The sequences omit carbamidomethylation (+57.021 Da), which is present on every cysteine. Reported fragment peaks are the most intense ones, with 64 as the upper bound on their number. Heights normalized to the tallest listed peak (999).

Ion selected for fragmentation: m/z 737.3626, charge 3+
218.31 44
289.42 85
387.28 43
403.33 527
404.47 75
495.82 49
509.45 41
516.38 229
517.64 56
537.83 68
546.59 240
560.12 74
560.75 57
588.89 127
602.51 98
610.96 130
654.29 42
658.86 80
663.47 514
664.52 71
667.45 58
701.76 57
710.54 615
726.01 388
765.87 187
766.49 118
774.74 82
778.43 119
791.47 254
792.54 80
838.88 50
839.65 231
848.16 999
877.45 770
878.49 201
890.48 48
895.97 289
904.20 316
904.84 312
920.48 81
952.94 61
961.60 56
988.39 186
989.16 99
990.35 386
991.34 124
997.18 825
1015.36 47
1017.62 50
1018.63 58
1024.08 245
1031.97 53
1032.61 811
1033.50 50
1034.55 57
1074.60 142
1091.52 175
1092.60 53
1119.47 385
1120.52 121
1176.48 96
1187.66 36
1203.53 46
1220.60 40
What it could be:
#1 FHDPAGDHLTLLNVYN[Ammonia-loss]SWK (35%)
#2 FHDPAGDHLTLLN[Ammonia-loss]VYNSWK (15%)
#3 another sequence or form (50%)
Same sequence; the site is what is uncertain.
Peaks accounted for (best match):
1119.47,y9
560.12,y9++
1220.60,y10
610.96,y10++
667.45,y11++
1031.97,y18++
877.45,b8
990.35,b9
495.82,b9++
1091.52,b10
546.59,b10++
765.87,b14++
895.97,b16++
988.39,y8-H2O
1203.53,y10-NH3
878.49,b8 isotope
991.34,b9 isotope
1092.60,b10 isotope
1120.52,y9 isotope

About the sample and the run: Source species: Verticillium longisporum. Conditions of this sample: strain: Vl43; material: culture supernatant (exoproteome); medium: simulated xylem medium; time: 4 days in test medium after 4 days pre-culture. The proteins underwent trypsin digestion. Acquisition details: instrument LTQ Orbitrap Velos, fragmentation CID. Fragment masses are of low resolution, good to about 0.5 m/z.